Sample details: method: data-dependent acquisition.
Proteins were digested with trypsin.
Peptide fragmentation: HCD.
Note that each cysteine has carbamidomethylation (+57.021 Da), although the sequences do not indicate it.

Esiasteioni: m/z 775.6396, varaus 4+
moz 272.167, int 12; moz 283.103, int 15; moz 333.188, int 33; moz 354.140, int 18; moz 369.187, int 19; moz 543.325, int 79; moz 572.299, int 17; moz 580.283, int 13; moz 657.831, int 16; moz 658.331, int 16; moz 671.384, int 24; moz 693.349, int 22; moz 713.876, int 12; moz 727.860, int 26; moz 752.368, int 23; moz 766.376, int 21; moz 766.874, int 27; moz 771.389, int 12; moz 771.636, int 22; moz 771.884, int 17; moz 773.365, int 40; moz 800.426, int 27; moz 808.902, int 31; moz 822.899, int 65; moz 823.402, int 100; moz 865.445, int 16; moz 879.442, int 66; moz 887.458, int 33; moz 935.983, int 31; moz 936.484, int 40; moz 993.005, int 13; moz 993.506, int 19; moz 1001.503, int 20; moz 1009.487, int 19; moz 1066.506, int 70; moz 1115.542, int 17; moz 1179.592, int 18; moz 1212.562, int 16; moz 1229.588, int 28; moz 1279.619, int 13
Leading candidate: RPDGSVIRFDGNACVILNNNSEQPIGTR (confidence 0.50) / RPDGSVIRFDGNACVLLNNNSEQPIGTR (confidence 0.50)
I/L variants: identical fragment masses.
Observed mass: 3098.529 Da
Interpreted peaks (top candidate): 543.325 -> y5, 879.442 -> b16++, 822.899 -> b15++, 773.365 -> b14++, 936.484 -> b17++ isotope, 333.188 -> y3, 887.458 -> y8, 935.983 -> b17++, 1229.588 -> y11, 800.426 -> y7, 671.384 -> y6, 771.636 -> precursor-NH3++++ isotope, 693.349 -> b13++, 1001.503 -> y9, 993.506 -> b18++ isotope, 369.187 -> b3, 771.884 -> precursor-NH3++++ 2nd isotope, 572.299 -> b10++, 1115.542 -> y10, 658.331 -> b12++ isotope, 1212.562 -> y11-NH3, 657.831 -> b12++, 993.005 -> b18++, 272.167 -> y5++, 771.389 -> precursor-NH3++++
Probably co-isolated: QGNALGWATAGGSGFR/2 at m/z 775.38, with 580.283 -> y6, 752.368 -> y8, 823.402 -> y9, 1009.487 -> y10, 1066.506 -> y11, 1179.592 -> y12